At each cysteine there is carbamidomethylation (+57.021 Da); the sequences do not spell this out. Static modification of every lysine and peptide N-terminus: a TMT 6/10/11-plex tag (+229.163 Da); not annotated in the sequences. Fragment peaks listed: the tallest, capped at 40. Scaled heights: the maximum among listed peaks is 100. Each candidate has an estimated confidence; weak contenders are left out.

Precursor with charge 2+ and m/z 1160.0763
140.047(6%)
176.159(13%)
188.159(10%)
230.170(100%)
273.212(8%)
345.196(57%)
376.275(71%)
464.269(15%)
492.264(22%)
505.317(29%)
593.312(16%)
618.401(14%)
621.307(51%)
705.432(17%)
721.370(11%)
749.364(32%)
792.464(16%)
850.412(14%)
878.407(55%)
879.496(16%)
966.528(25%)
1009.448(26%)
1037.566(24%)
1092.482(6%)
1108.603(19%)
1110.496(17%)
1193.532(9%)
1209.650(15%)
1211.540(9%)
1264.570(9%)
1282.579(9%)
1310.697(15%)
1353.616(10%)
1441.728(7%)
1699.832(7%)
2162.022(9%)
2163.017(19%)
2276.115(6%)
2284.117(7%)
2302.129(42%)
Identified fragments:
- 230.170: cleaved tag
- 345.196: b(1)
- 376.275: y(1)
- 464.269: a(2)
- 492.264: b(2)
- 505.317: y(2)
- 593.312: a(3)
- 618.401: y(3)
- 621.307: b(3)
- 705.432: y(4)
- 721.370: y(12)(2+)
- 749.364: b(4)
- 792.464: y(5)
- 850.412: a(5)
- 878.407: b(5)
- 879.496: y(6)
- 966.528: y(7)
- 1009.448: b(6)
- 1037.566: y(8)
- 1092.482: b(7)-H2O
- 1108.603: y(9)
- 1110.496: b(7)
- 1193.532: b(8)-H2O
- 1209.650: y(10)
- 1211.540: b(8)
- 1264.570: b(9)-H2O
- 1282.579: b(9)
- 1310.697: y(11)
- 1353.616: b(10)
- 1441.728: y(12)
Possible sequences: {"DFEQEMTTAASSSSLEK": "99%"}
Mods: only the fixed ones
Elemental formula: C92[13C]8H161N21[15N]2O37S
Calculated monoisotopic mass: 2318.1354 Da
Precursor mass error: +1.2 ppm
Matched intensity: 85%
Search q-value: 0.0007
Protein match: Uncharacterized protein (NEMVEDRAFT_v1g188243, A7SCN8)
Position in protein: 223-239
Organism: Nematostella vectensis
Specificity: one end was not made by the enzyme
Stretches of unproven order: none

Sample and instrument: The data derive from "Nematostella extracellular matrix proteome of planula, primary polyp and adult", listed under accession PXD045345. Sampled organism(s): Nematostella vectensis. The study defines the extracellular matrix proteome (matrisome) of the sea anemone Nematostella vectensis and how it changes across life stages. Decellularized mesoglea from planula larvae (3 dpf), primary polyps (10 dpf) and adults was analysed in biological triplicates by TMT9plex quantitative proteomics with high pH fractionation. Protease for the digest: trypsin. Mass spectrometer used: Q Exactive.